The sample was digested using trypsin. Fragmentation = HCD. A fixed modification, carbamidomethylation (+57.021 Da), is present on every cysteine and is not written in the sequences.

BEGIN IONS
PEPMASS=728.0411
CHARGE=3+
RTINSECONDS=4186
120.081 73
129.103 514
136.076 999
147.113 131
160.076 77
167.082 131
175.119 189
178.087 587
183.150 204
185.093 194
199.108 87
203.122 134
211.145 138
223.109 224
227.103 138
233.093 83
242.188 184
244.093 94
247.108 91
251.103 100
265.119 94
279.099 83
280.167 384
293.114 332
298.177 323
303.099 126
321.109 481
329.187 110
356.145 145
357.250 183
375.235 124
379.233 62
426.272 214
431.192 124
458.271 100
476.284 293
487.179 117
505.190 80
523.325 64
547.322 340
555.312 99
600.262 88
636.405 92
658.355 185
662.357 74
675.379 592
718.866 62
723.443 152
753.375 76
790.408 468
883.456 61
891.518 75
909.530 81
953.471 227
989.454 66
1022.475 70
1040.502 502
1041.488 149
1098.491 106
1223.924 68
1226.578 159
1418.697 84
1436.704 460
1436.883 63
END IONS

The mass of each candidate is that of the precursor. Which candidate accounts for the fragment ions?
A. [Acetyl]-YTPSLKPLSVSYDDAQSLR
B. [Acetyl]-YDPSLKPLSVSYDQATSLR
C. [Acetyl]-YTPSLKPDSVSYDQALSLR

[Acetyl]-YDPSLKPLSVSYDQATSLR (B).

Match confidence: secure
Ions assigned: 175.119 = y1+, 375.235 = y3+, 476.284 = y4+, 547.322 = y5+, 675.379 = y6+, 790.408 = y7+, 953.471 = y8+, 1040.502 = y9+, 321.109 = b2+, 505.190 = b4+, 458.271 = y4-H2O+, 658.355 = y6-NH3+, 329.187 = y6-H2O++, 303.099 = b2-H2O+, 487.179 = b4-H2O+, 600.262 = b5-H2O+, 178.087 = a1+, 293.114 = a2+, 167.082 = PS-H2O internal, 183.150 = PL-CO internal, 185.093 = PS internal, 211.145 = PL internal, 223.109 = SY-CO internal, 233.093 = SY-H2O internal, 242.188 = LK internal, 244.093 = DQ internal, 251.103 = SY internal, 279.099 = YD internal, 280.167 = PSL-H2O internal, 298.177 = PSL internal, 426.272 = PSLK internal, 523.325 = PSLKP internal, 636.405 = PSLKPL internal, 136.076 = imm(Y)